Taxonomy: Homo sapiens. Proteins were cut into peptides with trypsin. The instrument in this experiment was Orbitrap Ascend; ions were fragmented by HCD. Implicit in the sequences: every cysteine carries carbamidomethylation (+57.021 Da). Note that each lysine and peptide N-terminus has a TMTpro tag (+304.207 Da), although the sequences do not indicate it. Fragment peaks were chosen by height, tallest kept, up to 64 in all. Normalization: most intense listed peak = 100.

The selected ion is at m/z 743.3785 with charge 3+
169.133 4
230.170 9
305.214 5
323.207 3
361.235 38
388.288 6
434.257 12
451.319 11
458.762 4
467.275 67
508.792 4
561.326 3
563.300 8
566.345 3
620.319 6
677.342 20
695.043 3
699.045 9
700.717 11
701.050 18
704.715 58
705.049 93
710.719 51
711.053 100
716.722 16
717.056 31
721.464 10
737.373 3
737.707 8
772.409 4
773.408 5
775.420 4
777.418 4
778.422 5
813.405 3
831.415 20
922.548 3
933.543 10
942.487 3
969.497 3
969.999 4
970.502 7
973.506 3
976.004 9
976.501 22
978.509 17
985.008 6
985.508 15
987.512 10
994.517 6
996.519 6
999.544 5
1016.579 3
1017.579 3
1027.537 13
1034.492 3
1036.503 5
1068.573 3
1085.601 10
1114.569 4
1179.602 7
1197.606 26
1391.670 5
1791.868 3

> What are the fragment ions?
cleaved tag 305.21 | y_3++ 361.24 | b_1+ 434.26 | y_1+ 451.32 | y_5-NH3++ 458.76 | y_5++ 467.28 | y_6-H3PO4++ 508.79 | b_2+ 563.30 | b_3+ 620.32 | b_4+ 677.34 | precursor-H3PO4+++ 710.72 | precursor-H3PO4+++ 13C 711.05 | y_3+ 721.46 | precursor-H2O+++ 737.37 | precursor-NH3+++ 737.71 | b_6-H2O+ 813.41 | b_6+ 831.42 | y_5+ 933.54 | a_8+ 999.54 | y_6-H3PO4+ 1016.58 | y_6-H3PO4+ 13C 1017.58 | b_8+ 1027.54 | b_9+ 1114.57 | b_10-H3PO4+ 1197.61

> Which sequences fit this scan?
EEGGPGPVST[+79.9663]PDNRK (very strong, 98%)

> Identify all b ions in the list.
b1, b2, b3, b4, b6, b8 and b9.